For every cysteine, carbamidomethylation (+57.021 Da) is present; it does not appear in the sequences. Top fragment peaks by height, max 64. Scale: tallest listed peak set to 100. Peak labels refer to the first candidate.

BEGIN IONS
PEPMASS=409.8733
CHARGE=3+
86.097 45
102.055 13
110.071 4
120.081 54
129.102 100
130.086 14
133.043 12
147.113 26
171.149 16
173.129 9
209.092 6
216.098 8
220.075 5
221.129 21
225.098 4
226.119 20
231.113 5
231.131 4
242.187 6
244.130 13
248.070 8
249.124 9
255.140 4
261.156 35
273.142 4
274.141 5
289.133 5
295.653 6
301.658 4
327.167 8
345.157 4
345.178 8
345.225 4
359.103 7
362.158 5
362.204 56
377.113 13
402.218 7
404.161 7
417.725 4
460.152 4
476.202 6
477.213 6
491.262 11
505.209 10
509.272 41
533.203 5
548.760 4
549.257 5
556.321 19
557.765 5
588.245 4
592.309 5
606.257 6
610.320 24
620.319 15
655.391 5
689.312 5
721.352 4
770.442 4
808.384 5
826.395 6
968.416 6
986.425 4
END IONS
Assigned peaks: y6²⁺ (362.204) | b2 +KC (289.133) | b4 +SE (505.209) | b5 +T (606.257) | b8 +FTN (968.416) | b9²⁺ +K (548.760) | y2-H2O (242.187) | y7-H2O²⁺ (417.725) | b5-H2O (588.245) | b8-NH3²⁺ (476.202) | a4 (477.213) | CSE-H2O internal (359.103) | CSE internal (377.113) | FTNK internal (491.262) | imm. L/I (86.097) | imm. E (102.055) | imm. F (120.081) | imm. C(cam) (133.043) | b9²⁺+i (549.257)
Candidate: KCSETFTNKL
Probability correct: 99%
Elemental formula: C52H86N14O18S | Error: +1.3 ppm | Backbone bonds with an ion: 5 of 9 | Precursor neutral mass: 1226.598 Da | Residues the ladder does not order: K1-C2, S3-E4, F6-N8

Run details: Species of origin: Borreliella burgdorferi. The sample: run type: fraction series; strain: B31-5A4; extract: total proteome, high pH reversed-phase fractionation; fraction: fraction 1.